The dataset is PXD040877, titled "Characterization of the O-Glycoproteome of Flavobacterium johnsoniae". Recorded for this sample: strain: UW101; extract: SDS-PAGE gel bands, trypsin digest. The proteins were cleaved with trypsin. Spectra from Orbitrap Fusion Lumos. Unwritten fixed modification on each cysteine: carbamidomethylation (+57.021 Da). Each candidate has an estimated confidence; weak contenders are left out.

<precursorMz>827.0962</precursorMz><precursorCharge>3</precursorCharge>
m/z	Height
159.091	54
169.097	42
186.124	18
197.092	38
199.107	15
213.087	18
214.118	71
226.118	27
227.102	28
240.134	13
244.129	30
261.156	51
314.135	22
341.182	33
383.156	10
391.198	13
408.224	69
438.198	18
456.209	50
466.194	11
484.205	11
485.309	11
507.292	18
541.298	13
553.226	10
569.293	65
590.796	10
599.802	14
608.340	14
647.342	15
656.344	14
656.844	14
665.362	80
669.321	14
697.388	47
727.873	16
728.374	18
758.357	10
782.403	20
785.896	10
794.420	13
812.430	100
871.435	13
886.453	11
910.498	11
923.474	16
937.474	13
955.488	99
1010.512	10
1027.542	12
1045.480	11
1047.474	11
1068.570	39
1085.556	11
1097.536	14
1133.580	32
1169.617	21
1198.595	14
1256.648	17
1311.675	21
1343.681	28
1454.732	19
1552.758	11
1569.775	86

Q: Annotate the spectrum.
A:
| m/z | ion |
|---|---|
| 261.156 | y2 +NK |
| 408.224 | y3 +F |
| 507.292 | y4 +V |
| 608.340 | y5 +T |
| 665.362 | y6 +G |
| 812.430 | y7 +F |
| 955.488 | y8 +E(+14.02) |
| 1068.570 | y9 +L |
| 1169.617 | y10 +T |
| 1256.648 | y11 +S |
| 1343.681 | y12 +S |
| 1569.775 | y14 +PE |
| 1027.542 | y18^2+ |
| 1133.580 | y20^2+ +PD |
| 214.118 | b2 +VN |
| 669.321 | b6 |
| 782.403 | b7 +L |
| 910.498 | b8 +K |
| 244.129 | y2-NH3 |
| 391.198 | y3-NH3 |
| 794.420 | y7-H2O |
| 937.474 | y8-H2O |
| 1552.758 | y14-NH3 |
| 197.092 | b2-NH3 |
| 186.124 | a2 |
| 199.107 | int PE-CO |
| 213.087 | int PD |
| 227.102 | int PE |
| 314.135 | int PES |
| 341.182 | int PDK |
| 456.209 | int PDKD |
| 485.309 | int KDLK |
| 569.293 | int PDKDL |
| 697.388 | int PDKDLK |

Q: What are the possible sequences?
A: VNPDKDLKPESSTLE(+14.02)FGTVFNK - 90%

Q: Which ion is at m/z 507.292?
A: The signal at m/z 507.292 corresponds to y4, namely the last 4 residues (VFNK), charge 1+.